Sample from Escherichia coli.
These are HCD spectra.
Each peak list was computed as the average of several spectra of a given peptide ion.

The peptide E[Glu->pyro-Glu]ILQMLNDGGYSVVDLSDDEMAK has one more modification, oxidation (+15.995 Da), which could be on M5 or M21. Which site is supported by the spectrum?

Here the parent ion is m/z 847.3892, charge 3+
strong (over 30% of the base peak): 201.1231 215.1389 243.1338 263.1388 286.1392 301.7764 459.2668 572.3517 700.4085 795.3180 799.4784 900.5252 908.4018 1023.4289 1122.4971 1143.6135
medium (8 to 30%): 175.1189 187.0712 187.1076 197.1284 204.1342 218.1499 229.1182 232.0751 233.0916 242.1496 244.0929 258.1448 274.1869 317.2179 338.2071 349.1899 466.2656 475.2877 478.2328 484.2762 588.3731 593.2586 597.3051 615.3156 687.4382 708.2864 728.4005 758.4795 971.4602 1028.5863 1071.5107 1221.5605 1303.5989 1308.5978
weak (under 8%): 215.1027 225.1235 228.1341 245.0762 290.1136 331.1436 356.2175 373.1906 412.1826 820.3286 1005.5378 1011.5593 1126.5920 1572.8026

Take y7 at 795.3180, y9 at 1023.4289 and y10 at 1122.4971: this evidence fits M5 and not M21. The modification is assigned to M5: E[Glu->pyro-Glu]ILQM[Oxidation]LNDGGYSVVDLSDDEMAK.

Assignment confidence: 0.99
Ion assignments:
218.1499 y2
349.1899 y3
478.2328 y4
593.2586 y5
708.2864 y6
795.3180 y7
908.4018 y8
1023.4289 y9
1122.4971 y10
1221.5605 y11
1308.5978 y12
225.1235 b2
338.2071 b3
466.2656 b4
201.1231 y2-NH3
197.1284 a2